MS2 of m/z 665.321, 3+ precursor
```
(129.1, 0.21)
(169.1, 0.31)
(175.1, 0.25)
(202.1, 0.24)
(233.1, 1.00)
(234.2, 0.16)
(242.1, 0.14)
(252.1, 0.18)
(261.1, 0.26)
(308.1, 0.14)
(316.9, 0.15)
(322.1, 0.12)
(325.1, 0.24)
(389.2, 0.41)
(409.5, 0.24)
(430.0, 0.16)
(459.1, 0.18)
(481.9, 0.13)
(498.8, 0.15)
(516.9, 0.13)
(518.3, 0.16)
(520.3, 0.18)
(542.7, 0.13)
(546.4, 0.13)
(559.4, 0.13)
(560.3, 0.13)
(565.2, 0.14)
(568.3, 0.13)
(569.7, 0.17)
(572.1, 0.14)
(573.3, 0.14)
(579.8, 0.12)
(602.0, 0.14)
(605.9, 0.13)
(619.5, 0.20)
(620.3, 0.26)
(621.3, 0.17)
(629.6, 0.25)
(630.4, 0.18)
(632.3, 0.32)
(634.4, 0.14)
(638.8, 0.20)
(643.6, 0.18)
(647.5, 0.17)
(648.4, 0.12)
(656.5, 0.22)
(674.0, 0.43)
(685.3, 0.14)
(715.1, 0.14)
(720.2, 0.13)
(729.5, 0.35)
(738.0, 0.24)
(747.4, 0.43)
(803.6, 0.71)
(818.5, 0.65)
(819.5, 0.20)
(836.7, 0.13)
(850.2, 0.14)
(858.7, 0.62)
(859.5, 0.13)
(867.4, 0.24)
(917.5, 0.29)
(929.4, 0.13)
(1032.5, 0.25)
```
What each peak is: 175.1 = y1 | 518.3 = y5 | 632.3 = y6 | 316.9 = y6++ | 747.4 = y7 | 818.5 = y8 | 917.5 = y9 | 459.1 = y9++ | 1032.5 = y10 | 516.9 = y10++ | 573.3 = y11++ | 674.0 = y13++ | 738.0 = y14++ | 803.6 = y15++ | 867.4 = y16++ | 261.1 = b2 | 389.2 = b3 | 520.3 = b4 | 579.8 = b10-H2O++ | 233.1 = a2 | 620.3 = a5 | 819.5 = y8 iso1
Interpretation: M(ox)IQMQSNLDVADNSGAKR (very strong)
Formula: C79H136N26O30S2 | Calculated monoisotopic mass: 1992.9357 Da | Bond coverage: 12 of 17 | Residues whose order the peaks leave open: M1-I2, S6-N7, S14-K17

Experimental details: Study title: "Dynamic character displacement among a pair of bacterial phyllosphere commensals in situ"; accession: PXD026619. Species in the dataset: Rhizobium sp. Leaf68 and Sphingomonas sp. Leaf257. Cleaved with trypsin. Data were collected with HCD fragmentation on Orbitrap Fusion. MS2 resolution: low (0.5 m/z tolerance).